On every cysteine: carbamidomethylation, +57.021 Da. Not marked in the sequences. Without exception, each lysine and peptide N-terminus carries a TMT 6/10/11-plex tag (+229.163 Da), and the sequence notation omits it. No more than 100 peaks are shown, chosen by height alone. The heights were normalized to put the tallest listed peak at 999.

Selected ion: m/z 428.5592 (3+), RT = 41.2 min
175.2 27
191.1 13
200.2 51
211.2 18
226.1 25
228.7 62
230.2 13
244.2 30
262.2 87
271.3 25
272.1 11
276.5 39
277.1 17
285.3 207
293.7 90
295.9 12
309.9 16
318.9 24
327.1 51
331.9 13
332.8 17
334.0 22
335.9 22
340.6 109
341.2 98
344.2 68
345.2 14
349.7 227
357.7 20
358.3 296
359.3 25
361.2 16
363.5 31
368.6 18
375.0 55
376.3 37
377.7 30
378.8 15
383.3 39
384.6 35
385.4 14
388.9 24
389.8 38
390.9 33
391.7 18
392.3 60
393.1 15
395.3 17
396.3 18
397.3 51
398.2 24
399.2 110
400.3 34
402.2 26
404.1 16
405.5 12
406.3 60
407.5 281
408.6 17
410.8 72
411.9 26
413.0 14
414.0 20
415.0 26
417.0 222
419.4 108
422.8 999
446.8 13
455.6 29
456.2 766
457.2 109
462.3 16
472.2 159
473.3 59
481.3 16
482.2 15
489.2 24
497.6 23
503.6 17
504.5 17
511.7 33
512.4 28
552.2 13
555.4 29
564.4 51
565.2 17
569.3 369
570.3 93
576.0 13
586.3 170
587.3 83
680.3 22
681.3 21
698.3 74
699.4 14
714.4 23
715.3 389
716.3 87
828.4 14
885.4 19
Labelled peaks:
ion	m/z
parent-18^3	422.8
y4	456.2
b4	715.3
y5	569.3
b4^2	358.3
y6^2	349.7
y5^2	285.3
b3	586.3
b2	472.2
y3	399.2
y4 M+1	457.2
y6-18^2	340.6
y5 M+1	570.3
b3^2	293.7
b4 M+1	716.3
y2	262.2
b3 M+1	587.3
b1	344.2
y4^2	228.7
b2 M+1	473.3
y3 M+1	400.3
b7^2	511.7
b8^2	555.4
y1	175.2
First choice: NQNELGHSR
P(correct): 99%
Calculated mass: 1282.6581 Da | Mass error: -1.8 ppm | Bonds covered: 8 of 8 | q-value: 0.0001 | Protein match: Sidoreflexin (Sfxn2, A6JHN0) | Taxon: Rattus norvegicus | Observed mass: 1282.656 Da | Stretches of unproven order: none

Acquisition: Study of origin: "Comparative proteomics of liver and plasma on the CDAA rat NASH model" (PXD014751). Species of origin: Rattus norvegicus. Recorded for this sample: strain: Han Wistar (RjHan:WI); time: 12 weeks on diet; diet: CDAA and CSAA animals mixed in one TMT plex. Peptides were generated by digestion with trypsin. Instrument: Orbitrap Fusion Lumos, CID. Fragment tolerance: 0.5 m/z.